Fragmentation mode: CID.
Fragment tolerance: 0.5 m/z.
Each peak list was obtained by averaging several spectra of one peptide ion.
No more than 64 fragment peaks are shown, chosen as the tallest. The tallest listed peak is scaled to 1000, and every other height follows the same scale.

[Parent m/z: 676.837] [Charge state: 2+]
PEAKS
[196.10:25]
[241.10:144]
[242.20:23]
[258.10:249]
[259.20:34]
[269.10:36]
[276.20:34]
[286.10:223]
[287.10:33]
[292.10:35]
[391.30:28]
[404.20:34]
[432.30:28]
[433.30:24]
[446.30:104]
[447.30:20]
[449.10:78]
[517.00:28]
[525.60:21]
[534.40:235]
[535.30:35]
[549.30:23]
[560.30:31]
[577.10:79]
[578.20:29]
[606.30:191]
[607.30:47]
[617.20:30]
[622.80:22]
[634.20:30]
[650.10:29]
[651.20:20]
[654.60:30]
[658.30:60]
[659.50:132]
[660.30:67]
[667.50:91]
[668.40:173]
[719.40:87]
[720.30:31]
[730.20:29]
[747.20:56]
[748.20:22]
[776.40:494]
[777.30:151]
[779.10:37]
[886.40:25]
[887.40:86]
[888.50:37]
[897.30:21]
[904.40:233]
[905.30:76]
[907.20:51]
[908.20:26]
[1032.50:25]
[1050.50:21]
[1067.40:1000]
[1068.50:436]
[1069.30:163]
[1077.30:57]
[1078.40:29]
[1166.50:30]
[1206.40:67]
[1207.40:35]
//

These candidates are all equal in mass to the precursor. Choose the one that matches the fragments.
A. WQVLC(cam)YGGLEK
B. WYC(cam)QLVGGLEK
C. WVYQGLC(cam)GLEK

WVYQGLC(cam)GLEK (C). Tally of matched b and y ions: 6 for A, 6 for B and 17 for C.

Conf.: confident
Assigned peaks:
276.20 → y2 +EK
446.30 → y4 +GL
606.30 → y5 +C(cam)
719.40 → y6 +L
776.40 → y7 +G
904.40 → y8 +Q
1067.40 → y9 +Y
534.40 → y9++
1166.50 → y10 +V
286.10 → b2 +WV
449.10 → b3 +Y
577.10 → b4 +Q
634.20 → b5 +G
747.20 → b6 +L
907.20 → b7 +C(cam)
1077.30 → b9 +GL
1206.40 → b10 +E
886.40 → y8-H2O
887.40 → y8-NH3
1050.50 → y9-NH3
560.30 → b4-NH3
617.20 → b5-NH3
730.20 → b6-NH3
549.30 → a4
258.10 → a2 or y2-H2O
667.50 → precursor-H2O++
447.30 → y4 13C
578.20 → b4 13C
607.30 → y5 13C
720.30 → y6 13C
748.20 → b6 13C
777.30 → y7 13C
888.50 → y8-NH3 13C
905.30 → y8 13C
908.20 → b7 13C
1068.50 → y9 13C
1078.40 → b9 13C
1207.40 → b10 13C